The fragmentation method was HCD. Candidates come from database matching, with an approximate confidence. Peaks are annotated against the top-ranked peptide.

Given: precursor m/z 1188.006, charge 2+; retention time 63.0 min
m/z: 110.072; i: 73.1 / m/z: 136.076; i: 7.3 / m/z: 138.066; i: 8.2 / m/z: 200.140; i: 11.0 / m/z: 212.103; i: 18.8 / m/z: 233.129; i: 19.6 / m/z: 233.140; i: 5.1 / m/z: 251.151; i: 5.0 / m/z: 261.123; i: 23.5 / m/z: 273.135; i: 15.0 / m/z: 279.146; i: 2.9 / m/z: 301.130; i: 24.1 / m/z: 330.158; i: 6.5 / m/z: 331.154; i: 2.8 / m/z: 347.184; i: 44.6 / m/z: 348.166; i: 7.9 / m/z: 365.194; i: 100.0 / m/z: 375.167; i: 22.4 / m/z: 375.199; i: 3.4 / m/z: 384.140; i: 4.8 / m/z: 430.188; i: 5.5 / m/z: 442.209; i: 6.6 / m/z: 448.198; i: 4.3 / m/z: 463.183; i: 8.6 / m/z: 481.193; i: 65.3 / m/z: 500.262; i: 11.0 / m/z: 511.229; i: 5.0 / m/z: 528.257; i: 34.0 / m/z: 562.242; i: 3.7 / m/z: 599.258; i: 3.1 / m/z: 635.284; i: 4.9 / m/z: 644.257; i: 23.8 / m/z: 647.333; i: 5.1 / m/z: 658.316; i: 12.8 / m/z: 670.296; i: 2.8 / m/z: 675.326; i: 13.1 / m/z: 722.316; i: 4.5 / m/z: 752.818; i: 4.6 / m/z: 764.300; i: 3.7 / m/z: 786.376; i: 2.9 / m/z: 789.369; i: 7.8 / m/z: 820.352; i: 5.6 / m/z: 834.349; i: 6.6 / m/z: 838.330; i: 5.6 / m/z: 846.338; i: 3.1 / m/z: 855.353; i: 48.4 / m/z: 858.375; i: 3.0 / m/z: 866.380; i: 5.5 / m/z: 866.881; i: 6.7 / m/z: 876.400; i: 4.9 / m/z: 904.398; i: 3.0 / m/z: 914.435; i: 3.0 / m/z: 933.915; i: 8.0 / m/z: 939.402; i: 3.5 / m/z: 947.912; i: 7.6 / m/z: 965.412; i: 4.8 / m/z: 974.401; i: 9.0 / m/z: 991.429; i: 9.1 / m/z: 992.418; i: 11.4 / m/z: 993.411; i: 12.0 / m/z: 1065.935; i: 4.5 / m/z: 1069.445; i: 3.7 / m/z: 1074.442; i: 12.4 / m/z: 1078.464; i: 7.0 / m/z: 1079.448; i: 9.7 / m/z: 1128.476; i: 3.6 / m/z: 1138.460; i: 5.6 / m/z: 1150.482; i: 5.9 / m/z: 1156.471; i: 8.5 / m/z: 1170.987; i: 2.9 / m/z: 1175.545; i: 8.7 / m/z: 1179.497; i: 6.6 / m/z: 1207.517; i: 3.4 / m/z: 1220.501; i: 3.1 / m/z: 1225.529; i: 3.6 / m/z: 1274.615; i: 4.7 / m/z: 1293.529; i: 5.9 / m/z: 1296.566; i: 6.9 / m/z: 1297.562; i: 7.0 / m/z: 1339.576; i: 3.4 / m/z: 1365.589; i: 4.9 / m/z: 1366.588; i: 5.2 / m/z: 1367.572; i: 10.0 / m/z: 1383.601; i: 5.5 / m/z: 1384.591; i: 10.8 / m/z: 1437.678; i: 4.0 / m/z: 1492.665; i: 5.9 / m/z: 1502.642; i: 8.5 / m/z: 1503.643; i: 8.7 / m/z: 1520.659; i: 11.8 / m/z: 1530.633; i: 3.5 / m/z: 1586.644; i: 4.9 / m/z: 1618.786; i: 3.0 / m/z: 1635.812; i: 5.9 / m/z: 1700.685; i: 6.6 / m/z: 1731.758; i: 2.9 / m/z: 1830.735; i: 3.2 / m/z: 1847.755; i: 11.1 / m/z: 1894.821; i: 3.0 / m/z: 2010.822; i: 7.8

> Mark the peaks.
384.14 = y3 +YSD; 481.19 = y4 +P; 644.26 = y5 +Y; 855.35 = y7 +PN; 992.42 = y8 +H; 1079.45 = y9 +S; 1150.48 = y10 +A; 1297.56 = y11 +F; 1384.59 = y12 +S; 1586.64 = y14 +SD; 1700.69 = y15 +N; 1847.76 = y16 +F; 2010.82 = y17 +Y; 1074.44 = y18^2 +H; 365.19 = b3 +NLH; 528.26 = b4 +Y; 675.33 = b5 +F; 789.37 = b6 +N; 876.40 = b7 +S; 991.43 = b8 +D; 1078.46 = b9 +S; 1225.53 = b10 +F; 1296.57 = b11 +A; 1383.60 = b12 +S; 1520.66 = b13 +H; 1731.76 = b15 +PN; 866.38 = b15^2; 1894.82 = b16 +Y; 947.91 = b16^2; 463.18 = y4-H2O; 838.33 = y7-NH3; 1830.74 = y16-NH3; 1065.94 = y18-NH3^2; 347.18 = b3-H2O; 348.17 = b3-NH3; 511.23 = b4-NH3; 974.40 = b8-NH3; 1207.52 = b10-H2O; 1365.59 = b12-H2O; 1502.64 = b13-H2O; 1503.64 = b13-NH3; 939.40 = b16-NH3^2; 200.14 = a2; 500.26 = a4; 647.33 = a5; 1492.67 = a13; 1179.50 = prec-NH3^2; 212.10 = internal PN; 233.13 = internal YP-CO; 251.15 = internal LH; 261.12 = internal YP; 273.14 = internal HY-CO; 301.13 = internal HY; 375.17 = internal PNY; 448.20 = internal HYF; 562.24 = internal HYFN; 635.28 = internal PNYPY; 722.32 = internal PNYPYS; 110.07 = immonium H; 136.08 = immonium Y; 866.88 = b15^2+i; 1366.59 = b12-H2O+i

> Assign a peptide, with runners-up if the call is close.
NLHYFNSDSFASHPNYPYSD
Match probability: 0.99

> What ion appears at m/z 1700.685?
Peak at m/z 1700.685, assigned y15: the last 15 residues (NSDSFASHPNYPYSD), charge 1+.

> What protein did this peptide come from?
Aldo-keto reductase family 1 member C3 (AKR1C3, P42330), residues 302 to 321.